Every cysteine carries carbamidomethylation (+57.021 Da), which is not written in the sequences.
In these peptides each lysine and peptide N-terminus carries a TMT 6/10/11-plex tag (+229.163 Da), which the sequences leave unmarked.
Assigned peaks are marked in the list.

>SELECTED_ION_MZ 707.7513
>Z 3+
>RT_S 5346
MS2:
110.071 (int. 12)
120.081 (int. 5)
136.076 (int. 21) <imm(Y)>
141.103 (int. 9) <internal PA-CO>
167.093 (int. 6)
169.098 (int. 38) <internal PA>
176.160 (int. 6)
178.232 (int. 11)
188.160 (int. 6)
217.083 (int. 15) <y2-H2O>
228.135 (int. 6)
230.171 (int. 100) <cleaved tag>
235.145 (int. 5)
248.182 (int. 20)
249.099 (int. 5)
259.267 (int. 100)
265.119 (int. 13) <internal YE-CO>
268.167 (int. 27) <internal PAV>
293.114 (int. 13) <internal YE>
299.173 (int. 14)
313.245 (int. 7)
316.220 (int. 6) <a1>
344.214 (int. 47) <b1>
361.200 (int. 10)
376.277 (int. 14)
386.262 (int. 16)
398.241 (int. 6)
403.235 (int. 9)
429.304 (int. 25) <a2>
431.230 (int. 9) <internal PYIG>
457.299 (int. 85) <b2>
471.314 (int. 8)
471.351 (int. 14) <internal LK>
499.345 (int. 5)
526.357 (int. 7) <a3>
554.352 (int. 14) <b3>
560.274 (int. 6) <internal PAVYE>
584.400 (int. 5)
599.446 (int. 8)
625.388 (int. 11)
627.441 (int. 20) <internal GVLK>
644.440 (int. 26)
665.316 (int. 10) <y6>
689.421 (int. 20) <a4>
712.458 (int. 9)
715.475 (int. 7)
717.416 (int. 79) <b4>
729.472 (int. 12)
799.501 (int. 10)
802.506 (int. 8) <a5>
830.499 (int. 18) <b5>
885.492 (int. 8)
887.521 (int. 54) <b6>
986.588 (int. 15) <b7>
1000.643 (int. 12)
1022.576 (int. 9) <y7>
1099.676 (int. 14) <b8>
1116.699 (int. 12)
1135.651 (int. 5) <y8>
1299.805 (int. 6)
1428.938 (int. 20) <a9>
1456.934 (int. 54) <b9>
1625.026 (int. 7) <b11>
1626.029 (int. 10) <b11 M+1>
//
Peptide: NLPYIGVLKPAVYES
Confidence: 99%
Not ruled out: nothing close
Modified residues: only the fixed ones
Calculated monoisotopic mass: 2120.2287 Da
Cleavages seen: 10 of 14
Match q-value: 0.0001
Observed mass: 2120.232 Da
Stretches of unproven order: P10-A11, V12-S15

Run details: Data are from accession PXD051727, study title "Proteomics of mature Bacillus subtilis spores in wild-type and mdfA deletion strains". Organism(s): Bacillus subtilis PY79. The proteins underwent trypsin digestion. The spectra were recorded on Orbitrap Fusion.